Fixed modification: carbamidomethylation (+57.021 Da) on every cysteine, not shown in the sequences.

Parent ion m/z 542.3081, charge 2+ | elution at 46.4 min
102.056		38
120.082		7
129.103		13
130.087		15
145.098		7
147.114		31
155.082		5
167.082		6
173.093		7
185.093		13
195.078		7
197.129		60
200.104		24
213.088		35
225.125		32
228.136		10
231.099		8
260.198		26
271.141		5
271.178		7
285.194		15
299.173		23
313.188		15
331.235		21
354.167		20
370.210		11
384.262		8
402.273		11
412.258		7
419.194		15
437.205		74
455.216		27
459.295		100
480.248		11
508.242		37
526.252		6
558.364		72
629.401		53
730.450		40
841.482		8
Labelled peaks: 147.114 [y1 +K], 260.198 [y2 +I], 331.235 [y3 +A], 402.273 [y4 +A], 459.295 [y5 +G], 558.364 [y6 +V], 629.401 [y7 +A], 730.450 [y8 +T], 225.125 [b2 +(-17.03)-QL], 354.167 [b3 +E], 455.216 [b4 +T], 526.252 [b5 +A], 129.103 [y1-H2O], 130.087 [y1-NH3], 384.262 [y4-H2O], 841.482 [y9-H2O], 437.205 [b4-H2O], 508.242 [b5-H2O], 197.129 [a2], 145.098 [int(TA-CO)], 155.082 [int(TA-H2O)], 173.093 [int(TA)], 200.104 [int(GAA)], 213.088 [int(ET-H2O)], 228.136 [int(AVG)], 231.099 [int(ET)], 299.173 [int(AVGA)], 313.188 [int(GAAI)], 102.056 [immonium E]
Top hit: (-17.03)-QLETAVGAAIK
Assignment confidence: 0.99
Also possible: n/a
Calculated monoisotopic mass: 1082.5972 Da
Mass error: +4.1 ppm
Intensity explained: 89%
Source protein: UTP--glucose-1-phosphate uridylyltransferase (UGP2, Q16851)
Taxon: Homo sapiens
Observed mass: 1082.602 Da

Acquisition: This sample is of Homo sapiens origin. The sample: clinical group: histologically normal; time: adult; material: liver; extract: basic reversed-phase peptide fractionation; method: basic reversed-phase fractionation, LTQ Orbitrap Velos; fraction: 03. Fragmentation = HCD.